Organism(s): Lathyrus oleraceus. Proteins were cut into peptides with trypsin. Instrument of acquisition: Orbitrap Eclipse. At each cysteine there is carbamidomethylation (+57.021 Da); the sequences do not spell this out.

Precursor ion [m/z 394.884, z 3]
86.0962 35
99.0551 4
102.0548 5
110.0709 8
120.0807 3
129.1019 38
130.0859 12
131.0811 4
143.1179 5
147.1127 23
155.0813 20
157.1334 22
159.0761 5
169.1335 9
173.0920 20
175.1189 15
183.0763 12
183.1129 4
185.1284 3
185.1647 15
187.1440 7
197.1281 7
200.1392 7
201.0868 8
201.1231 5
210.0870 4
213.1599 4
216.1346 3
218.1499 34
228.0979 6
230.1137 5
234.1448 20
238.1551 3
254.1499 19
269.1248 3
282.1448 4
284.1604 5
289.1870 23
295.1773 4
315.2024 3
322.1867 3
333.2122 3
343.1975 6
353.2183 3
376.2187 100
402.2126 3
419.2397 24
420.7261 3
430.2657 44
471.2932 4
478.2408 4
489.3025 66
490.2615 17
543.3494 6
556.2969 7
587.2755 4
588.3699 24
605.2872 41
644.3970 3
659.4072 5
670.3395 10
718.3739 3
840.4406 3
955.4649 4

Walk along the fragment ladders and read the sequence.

The precursor at m/z 394.884, charge 3+, has a neutral mass of 1181.630 Da.

y-ion series, C-terminus onward, starting at 19.018 (water plus a proton):
y1 175.1189: +156.1011 = R
y2 322.1867: +147.0678 = F
y3 419.2397: +97.0530 = P
y4 556.2969: +137.0572 = H
y5 670.3395: +114.0426 = N
y7 840.4406: +170.1011 = a gap (could be A + V, or G + L/I, in either order)
y8 955.4649: +115.0243 = D
End of the y ladder to MH+: 227.17 = a gap (could be K + V, in either order)

What the steps support is [gap 227.17]D[gap 170.1011]NHPFR; they leave the rest open.

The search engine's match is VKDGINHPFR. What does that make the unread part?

The gap of 227.17 is VK, calculated 227.163.
The gap of 170.1011 is GI, calculated 170.106.
The peptide's calculated mass is 1181.631 Da.

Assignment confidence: 0.99
Peak annotations:
* 86.0962 = L/I immonium
* 110.0709 = H immonium
* 120.0807 = F immonium
* 175.1189 = y1+
* 315.2024 = a3+
* 322.1867 = y2+
* 343.1975 = b3+
* 402.2126 = y3-NH3+
* 419.2397 = y3+
* 420.7261 = y7++
* 478.2408 = y8++
* 556.2969 = y4+
* 670.3395 = y5+
* 840.4406 = y7+
* 955.4649 = y8+
Likely co-fragmented peptide: EAVISAAK [z=2] - y1+ 147.1127, b2+ 201.0868, y2+ 218.1499, y3+ 289.1870, y4+ 376.2187, y5+ 489.3025, y6+ 588.3699, y7+ 659.4072